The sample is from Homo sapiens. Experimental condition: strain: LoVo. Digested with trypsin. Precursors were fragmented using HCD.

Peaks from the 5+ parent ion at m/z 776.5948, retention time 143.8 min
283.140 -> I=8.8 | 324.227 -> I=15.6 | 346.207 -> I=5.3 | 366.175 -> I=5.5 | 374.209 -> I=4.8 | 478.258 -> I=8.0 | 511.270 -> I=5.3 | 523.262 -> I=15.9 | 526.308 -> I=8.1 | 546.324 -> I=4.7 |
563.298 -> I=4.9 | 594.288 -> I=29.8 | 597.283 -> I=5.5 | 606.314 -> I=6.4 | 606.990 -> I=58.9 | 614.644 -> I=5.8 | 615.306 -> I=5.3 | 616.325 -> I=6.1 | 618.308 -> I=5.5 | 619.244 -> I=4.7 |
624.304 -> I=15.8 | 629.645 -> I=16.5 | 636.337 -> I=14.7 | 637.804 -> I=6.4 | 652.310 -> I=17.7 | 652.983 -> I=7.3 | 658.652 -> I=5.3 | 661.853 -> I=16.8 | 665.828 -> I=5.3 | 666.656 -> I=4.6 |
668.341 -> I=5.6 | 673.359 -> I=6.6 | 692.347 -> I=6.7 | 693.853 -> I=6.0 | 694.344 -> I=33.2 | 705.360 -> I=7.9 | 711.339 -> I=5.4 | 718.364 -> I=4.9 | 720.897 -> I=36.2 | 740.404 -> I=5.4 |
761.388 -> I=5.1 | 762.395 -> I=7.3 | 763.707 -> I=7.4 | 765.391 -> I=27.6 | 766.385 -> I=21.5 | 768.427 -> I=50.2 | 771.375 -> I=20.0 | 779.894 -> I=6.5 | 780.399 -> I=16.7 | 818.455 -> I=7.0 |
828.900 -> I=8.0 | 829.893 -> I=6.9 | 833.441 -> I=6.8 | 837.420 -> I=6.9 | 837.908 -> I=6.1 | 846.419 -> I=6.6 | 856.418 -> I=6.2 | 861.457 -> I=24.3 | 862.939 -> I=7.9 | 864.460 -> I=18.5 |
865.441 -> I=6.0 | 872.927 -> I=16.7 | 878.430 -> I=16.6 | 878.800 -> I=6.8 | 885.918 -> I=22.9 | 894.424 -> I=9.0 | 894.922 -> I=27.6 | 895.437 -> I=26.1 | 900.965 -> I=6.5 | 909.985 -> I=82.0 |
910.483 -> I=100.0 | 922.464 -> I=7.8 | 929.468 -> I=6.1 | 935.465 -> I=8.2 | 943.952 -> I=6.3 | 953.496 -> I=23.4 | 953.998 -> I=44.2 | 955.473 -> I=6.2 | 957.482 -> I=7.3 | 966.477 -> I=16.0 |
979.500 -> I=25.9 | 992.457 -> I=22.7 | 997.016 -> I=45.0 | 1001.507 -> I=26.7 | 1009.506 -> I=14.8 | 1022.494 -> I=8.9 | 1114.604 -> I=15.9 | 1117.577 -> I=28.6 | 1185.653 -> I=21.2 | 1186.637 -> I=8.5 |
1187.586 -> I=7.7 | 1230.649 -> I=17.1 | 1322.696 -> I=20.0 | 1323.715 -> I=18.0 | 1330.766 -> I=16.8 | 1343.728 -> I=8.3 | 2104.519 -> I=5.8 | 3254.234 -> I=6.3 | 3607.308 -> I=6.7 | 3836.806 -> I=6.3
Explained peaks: 283.140 = internal PGQ, 374.209 = b3, 511.270 = b4, 523.262 = y5, 606.990 = y18^3, 629.645 = b16^3, 637.804 = b11^2, 652.310 = y6, 658.652 = b17^3, 661.853 = y12^2, 694.344 = b12^2, 765.391 = y7, 771.375 = b13-NH3^2, 779.894 = b13^2, 828.900 = b14-NH3^2, 837.420 = b14^2, 861.457 = y17^2, 864.460 = y8, 885.918 = b15-NH3^2, 894.424 = b15^2, 900.965 = y18-H2O^2, 909.985 = y18^2, 910.483 = y18^2+i, 922.464 = b26^3, 935.465 = b16-NH3^2, 943.952 = b16^2, 953.496 = y19^2, 953.998 = y19^2+i, 992.457 = b8, 997.016 = y20^2, 1001.507 = y9, 1022.494 = b18-NH3^2, 1114.604 = y10, 1185.653 = y11, 1322.696 = y12
Sequence: M(ox)LLHSEQHPGQLK(carb)DNVSSPGGATIHALHVLESGGFR
Assignment confidence: firm, 99%
Modified residues: oxidation on M1 and carbamylation on K13 | Theoretical neutral mass: 3877.9282 Da | Error: +2.4 ppm | Explained intensity: 52% | Bond coverage: 20 of 35 | Organism: Homo sapiens | Measured neutral mass: 3877.938 Da | Residues whose order the peaks leave open: M1-L3, S5-H8, P9-Q11, G20-I24, S32-R36